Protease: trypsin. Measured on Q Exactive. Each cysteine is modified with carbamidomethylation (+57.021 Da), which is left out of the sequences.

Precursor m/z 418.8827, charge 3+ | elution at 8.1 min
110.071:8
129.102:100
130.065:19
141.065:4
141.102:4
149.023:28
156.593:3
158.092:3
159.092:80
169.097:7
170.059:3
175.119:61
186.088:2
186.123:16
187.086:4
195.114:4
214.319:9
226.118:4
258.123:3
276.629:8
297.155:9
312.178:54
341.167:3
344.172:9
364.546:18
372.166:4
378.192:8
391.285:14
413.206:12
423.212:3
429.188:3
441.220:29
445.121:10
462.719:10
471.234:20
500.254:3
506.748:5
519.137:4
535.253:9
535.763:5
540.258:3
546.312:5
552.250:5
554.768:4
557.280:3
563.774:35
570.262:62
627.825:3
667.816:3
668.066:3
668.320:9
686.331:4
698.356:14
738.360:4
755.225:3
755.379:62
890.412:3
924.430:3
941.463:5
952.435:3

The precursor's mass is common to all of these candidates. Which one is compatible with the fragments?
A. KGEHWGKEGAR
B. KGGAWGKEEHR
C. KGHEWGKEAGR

B
Looking at matched b and y ions, we get 4 for A, 16 for B and 4 for C.

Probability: 0.99
Marked peaks:
y1 +R	175.119
y2 +H	312.178
y2++	156.593
y3 +E	441.220
y4 +E	570.262
y5 +K	698.356
y6 +G	755.379
y6++	378.192
y7 +W	941.463
y7++	471.234
y8++ +A	506.748
y9++ +G	535.253
y10++ +G	563.774
b2 +KG	186.123
b5 +GAW	500.254
b6 +G	557.280
y1-NH3	158.092
y3-H2O	423.212
y4-H2O	552.250
y4-H2O++	276.629
y5-NH3++	341.167
y6-NH3	738.360
y7-NH3	924.430
y7-NH3++	462.719
y10-H2O++	554.768
b2-NH3	169.097
b3-NH3	226.118
b4-NH3	297.155
b6-NH3	540.258
prec-NH3+++	413.206
int GGA	186.088
int AW	258.123
int GGAW	372.166
immonium H	110.071
immonium W	159.092